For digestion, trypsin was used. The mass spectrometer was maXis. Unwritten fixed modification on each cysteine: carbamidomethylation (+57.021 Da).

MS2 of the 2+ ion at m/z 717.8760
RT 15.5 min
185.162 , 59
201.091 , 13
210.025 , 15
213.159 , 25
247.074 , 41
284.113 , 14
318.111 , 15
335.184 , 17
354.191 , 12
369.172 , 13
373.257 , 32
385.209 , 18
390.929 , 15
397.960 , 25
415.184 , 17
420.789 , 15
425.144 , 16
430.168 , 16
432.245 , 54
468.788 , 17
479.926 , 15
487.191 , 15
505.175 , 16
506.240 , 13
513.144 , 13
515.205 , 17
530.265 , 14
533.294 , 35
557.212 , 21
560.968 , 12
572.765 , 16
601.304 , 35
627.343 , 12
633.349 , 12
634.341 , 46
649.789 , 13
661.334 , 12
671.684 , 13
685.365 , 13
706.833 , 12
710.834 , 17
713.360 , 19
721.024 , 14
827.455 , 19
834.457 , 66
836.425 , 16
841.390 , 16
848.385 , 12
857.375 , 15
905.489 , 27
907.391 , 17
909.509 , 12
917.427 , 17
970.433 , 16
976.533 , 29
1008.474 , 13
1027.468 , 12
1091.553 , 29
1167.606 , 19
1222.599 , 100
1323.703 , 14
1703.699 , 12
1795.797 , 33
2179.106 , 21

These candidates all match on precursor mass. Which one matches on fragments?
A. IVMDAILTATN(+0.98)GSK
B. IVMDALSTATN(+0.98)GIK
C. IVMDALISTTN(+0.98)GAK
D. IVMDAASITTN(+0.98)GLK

D fits best.

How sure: 0.90
Labelled peaks: a2 at 185.162, b2 at 213.159, internal MDA at 318.111, y4 at 432.245, b5 at 530.265, y5 at 533.294, b6 at 601.304, y6 at 634.341, y13^2+ at 661.334, y8 at 834.457, y9 at 905.489, y10 at 976.533, y11 at 1091.553, y12 at 1222.599